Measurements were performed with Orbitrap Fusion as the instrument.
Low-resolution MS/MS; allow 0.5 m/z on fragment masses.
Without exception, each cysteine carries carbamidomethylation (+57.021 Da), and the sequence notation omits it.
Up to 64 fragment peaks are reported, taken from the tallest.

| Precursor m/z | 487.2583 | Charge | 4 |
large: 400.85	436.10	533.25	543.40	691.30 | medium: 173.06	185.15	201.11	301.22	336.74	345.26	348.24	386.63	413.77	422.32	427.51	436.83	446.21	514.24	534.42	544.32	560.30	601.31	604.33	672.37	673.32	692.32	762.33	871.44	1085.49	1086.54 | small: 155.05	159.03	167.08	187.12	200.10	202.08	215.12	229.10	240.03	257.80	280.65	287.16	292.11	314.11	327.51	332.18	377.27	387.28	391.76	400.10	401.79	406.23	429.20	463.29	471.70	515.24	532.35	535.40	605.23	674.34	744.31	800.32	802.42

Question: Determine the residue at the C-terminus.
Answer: The residue is arginine (R).

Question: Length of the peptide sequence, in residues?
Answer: It has 18 residues.

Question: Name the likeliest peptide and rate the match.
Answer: R(+10.01)PLHSAQAVDVASASNFR(+10.01)
Estimated probability: 0.99

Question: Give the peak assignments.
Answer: 185.15 is y1; 257.80 is b4²⁺; 301.22 is b5²⁺; 314.11 is y2-H2O; 332.18 is y2; 336.74 is b6²⁺; 377.27 is b3; 400.85 is b7²⁺; 429.20 is y3-NH3; 436.10 is b8²⁺; 446.21 is y3; 514.24 is b4; 533.25 is y4; 543.40 is b10²⁺; 601.31 is b5; 604.33 is y5; 605.23 is y5 M+1; 672.37 is b6; 691.30 is y6; 692.32 is y6 M+1; 744.31 is y7-H2O; 762.33 is y7; 800.32 is b7; 871.44 is b8; 1085.49 is b10; 1086.54 is b10 M+1

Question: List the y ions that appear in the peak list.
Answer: y1, y2, y3, y4, y5, y6 and y7.

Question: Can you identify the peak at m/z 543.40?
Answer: The ion b10²⁺ accounts for m/z 543.40: the first 10 residues (RPLHSAQAVD), charge 2+.

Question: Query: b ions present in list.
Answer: b3, b4, b5, b6, b7, b8 and b10.

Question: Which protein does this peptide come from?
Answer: Aminopeptidase B (RNPEP, Q9H4A4), residues 15 to 32.